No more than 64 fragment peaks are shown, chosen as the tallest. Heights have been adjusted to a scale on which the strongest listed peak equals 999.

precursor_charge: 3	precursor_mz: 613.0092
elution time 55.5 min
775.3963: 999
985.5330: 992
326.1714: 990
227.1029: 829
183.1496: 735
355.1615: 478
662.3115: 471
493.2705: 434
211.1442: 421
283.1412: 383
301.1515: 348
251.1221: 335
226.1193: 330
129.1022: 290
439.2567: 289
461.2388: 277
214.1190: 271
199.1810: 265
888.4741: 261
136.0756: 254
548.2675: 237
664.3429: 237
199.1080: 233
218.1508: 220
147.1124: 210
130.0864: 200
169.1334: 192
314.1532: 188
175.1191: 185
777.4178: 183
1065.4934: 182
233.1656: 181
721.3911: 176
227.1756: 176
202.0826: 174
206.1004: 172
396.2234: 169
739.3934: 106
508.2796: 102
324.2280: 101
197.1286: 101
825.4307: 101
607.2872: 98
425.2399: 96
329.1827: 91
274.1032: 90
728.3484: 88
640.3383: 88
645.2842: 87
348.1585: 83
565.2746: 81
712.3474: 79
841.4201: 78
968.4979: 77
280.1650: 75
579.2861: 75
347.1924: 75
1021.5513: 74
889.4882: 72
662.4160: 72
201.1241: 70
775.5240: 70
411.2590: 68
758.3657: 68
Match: VNSLPEVLPILNSNEAK
Estimated confidence: secure, 99%
Alternative assignments: none in contention
PTMs: none | Precursor error: +3.5 ppm | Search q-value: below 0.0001 | Measured neutral mass: 1836.006 Da | Residues the ladder does not order: V1-N2, L4-E6
Ion assignments:
775.3963: 999 [y7]
985.5330: 992 [y9]
326.1714: 990 [internal-PEV]
227.1029: 829 [internal-PE]
183.1496: 735 [internal-LP-CO]
355.1615: 478 [unknown]
662.3115: 471 [y6]
493.2705: 434 [y9++]
211.1442: 421 [internal-LP]
283.1412: 383 [b3-H2O]
301.1515: 348 [b3]
251.1221: 335 [unknown]
226.1193: 330 [unknown]
129.1022: 290 [y1-H2O]
439.2567: 289 [internal-LPEV]
461.2388: 277 [y4]
214.1190: 271 [b2]
199.1810: 265 [internal-IL-CO]
888.4741: 261 [y8]
136.0756: 254 [unknown]
548.2675: 237 [y5]
664.3429: 237 [unknown]
199.1080: 233 [internal-PE-CO]
218.1508: 220 [y2]
147.1124: 210 [y1]
130.0864: 200 [y1-NH3]
169.1334: 192 [unknown]
314.1532: 188 [unknown]
175.1191: 185 [unknown]
777.4178: 183 [unknown]
1065.4934: 182 [unknown]
233.1656: 181 [unknown]
721.3911: 176 [b7-H2O]
227.1756: 176 [internal-IL]
202.0826: 174 [internal-NS]
206.1004: 172 [unknown]
396.2234: 169 [b4-H2O]
739.3934: 106 [b7]
508.2796: 102 [unknown]
324.2280: 101 [internal-LPI]
197.1286: 101 [unknown]
825.4307: 101 [unknown]
607.2872: 98 [unknown]
425.2399: 96 [unknown]
329.1827: 91 [y3-H2O]
274.1032: 90 [unknown]
728.3484: 88 [unknown]
640.3383: 88 [b6]
645.2842: 87 [y6-NH3]
348.1585: 83 [unknown]
565.2746: 81 [unknown]
712.3474: 79 [unknown]
841.4201: 78 [unknown]
968.4979: 77 [y9-NH3]
280.1650: 75 [unknown]
579.2861: 75 [unknown]
347.1924: 75 [y3]
1021.5513: 74 [unknown]
889.4882: 72 [unknown]
662.4160: 72 [unknown]
201.1241: 70 [y2-NH3]
775.5240: 70 [unknown]
411.2590: 68 [unknown]
758.3657: 68 [y7-NH3]

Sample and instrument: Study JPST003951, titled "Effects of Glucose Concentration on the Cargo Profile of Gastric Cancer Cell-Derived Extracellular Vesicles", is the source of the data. Sample source (organism): Mus musculus. The study asks how glucose availability shapes the cargo of extracellular vesicles released by gastric cancer cells. GAN-KP mouse gastric cancer cells were cultured in normal glucose, high glucose or long-term high glucose (a model of chronic diabetes), and EVs from the conditioned media were profiled by proteomics and transcriptomics. Conditions of this sample: strain: GAN-KP gastric cancer cells; material: extracellular vesicles from conditioned medium. Enzyme: trypsin. Instrument of acquisition: Q Exactive.